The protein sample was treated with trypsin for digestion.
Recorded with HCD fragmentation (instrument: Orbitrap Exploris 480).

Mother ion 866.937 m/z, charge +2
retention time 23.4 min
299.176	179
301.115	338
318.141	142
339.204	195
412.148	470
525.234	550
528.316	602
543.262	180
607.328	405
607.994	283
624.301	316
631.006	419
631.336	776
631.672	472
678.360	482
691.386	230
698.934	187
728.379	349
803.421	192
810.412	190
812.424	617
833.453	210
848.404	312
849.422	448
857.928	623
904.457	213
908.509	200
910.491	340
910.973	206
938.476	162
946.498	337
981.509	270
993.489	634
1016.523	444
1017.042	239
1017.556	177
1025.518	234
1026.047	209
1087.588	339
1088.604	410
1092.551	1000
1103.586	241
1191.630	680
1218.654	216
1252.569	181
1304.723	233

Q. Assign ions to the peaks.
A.
m/z 299.176: int(GQL)
m/z 301.115: b3
m/z 412.148: b4-NH3
m/z 525.234: b5-NH3
m/z 528.316: y5
m/z 624.301: b6-NH3
m/z 691.386: y6
m/z 833.453: y8
m/z 857.928: parent-H2O^2
m/z 993.489: y9
m/z 1092.551: y10
m/z 1191.630: y11
m/z 1304.723: y12

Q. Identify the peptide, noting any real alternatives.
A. QDGQLVVC(cam)AAYPNAVK (99%)

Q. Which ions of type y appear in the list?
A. y5, y6, y8, y9, y10, y11 and y12.

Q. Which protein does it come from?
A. UDP-N-acetylmuramate:L-alanyl-gamma-D-glutamyl-meso-diaminopimelate ligase (mpl, Q1DB17), residues 215 to 230.

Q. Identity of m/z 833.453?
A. The ion y8 gives the peak at m/z 833.453; it corresponds to the last 8 residues (AAYPNAVK), charge 1+.

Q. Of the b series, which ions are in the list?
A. b3.